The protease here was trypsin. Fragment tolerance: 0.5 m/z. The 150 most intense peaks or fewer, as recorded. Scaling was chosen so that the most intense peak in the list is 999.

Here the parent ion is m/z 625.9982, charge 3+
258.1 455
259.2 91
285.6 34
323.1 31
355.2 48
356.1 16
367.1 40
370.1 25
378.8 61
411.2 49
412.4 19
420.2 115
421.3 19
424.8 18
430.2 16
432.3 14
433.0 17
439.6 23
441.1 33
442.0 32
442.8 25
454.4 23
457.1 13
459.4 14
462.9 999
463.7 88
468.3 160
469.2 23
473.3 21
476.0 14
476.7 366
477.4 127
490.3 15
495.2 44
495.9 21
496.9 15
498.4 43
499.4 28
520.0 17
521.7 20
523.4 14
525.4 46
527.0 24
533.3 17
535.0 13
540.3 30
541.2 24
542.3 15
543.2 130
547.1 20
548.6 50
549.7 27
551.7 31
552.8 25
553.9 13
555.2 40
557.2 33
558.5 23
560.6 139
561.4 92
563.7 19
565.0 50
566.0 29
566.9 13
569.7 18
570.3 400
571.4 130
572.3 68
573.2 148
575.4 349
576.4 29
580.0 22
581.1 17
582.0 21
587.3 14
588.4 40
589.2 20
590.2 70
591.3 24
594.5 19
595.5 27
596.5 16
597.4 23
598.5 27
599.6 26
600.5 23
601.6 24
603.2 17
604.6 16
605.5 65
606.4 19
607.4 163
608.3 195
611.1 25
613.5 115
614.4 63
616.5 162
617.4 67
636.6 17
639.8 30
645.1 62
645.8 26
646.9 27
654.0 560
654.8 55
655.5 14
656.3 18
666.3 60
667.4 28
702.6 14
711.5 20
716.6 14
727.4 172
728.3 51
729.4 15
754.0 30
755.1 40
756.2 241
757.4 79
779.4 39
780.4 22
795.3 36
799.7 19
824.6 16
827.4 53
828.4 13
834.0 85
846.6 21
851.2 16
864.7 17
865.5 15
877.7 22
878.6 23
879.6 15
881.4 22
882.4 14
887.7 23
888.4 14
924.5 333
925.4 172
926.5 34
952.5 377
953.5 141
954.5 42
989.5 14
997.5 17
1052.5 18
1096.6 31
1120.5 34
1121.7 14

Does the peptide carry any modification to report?
No, none.

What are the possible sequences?
LRDNDLPGAPAWPANLR
Confidence: 0.99

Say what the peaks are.
462.9 is y8(2+); 654.0 is b12(2+); 570.3 is y5; 952.5 is b9; 476.7 is b9(2+); 575.4 is y11(2+); 924.5 is y8; 925.4 is y8 isotope; 727.4 is b6; 953.5 is b9 isotope; 560.6 is b11(2+); 571.4 is y5 isotope; 827.4 is y7; 728.3 is b6 isotope; 1120.5 is b11; 881.4 is b8; 473.3 is y4; 1121.7 is b11 isotope; 882.4 is b8 isotope; 828.4 is y7 isotope

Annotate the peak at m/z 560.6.
mz=560.6; ion=b11(2+); description=the first 11 residues (LRDNDLPGAPA), charge 2+

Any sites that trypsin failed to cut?
The enzyme failed to cut after R2, giving a count of 1.